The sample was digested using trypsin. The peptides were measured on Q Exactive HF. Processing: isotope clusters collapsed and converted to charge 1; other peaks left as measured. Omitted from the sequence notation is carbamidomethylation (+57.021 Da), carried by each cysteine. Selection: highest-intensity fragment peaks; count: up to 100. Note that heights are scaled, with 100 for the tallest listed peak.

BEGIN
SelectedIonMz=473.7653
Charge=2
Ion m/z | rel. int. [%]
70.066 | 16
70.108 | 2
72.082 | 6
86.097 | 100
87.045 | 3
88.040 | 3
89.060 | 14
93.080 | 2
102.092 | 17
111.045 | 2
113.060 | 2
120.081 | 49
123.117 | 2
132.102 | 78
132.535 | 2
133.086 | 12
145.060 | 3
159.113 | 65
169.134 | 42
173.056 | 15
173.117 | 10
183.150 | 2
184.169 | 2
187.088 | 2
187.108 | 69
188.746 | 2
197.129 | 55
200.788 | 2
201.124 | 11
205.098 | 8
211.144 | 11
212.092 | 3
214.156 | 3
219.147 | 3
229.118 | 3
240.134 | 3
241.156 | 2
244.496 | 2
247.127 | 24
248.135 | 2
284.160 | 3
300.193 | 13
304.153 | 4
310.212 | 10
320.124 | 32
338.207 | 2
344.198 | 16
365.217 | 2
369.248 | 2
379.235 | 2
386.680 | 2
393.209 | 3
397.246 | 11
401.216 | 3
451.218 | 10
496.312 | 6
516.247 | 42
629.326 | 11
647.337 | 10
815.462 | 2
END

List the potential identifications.
SVLPVFGDL, probability 0.99

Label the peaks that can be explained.
P immonium = 70.066, V immonium = 72.082, L/I immonium = 86.097, D immonium = 88.040, F immonium = 120.081, y1 = 132.102, int(GD-CO) = 145.060, a2 = 159.113, int(PV-CO) = 169.134, int(GD) = 173.056, int(LP-CO) = 183.150, b2 = 187.108, int(PV) = 197.129, int(FG) = 205.098, int(LP) = 211.144, y2-H2O = 229.118, y2 = 247.127, b3 = 300.193, y3 = 304.153, int(VLP) = 310.212, int(FGD) = 320.124, int(PVF) = 344.198, a4 = 369.248, b4-H2O = 379.235, b4 = 397.246, int(PVFG) = 401.216, y4 = 451.218, b5 = 496.312, int(PVFGD) = 516.247, y6-H2O = 629.326, y6 = 647.337

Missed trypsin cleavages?
No missed sites.

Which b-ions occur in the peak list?
b2, b3, b4 and b5.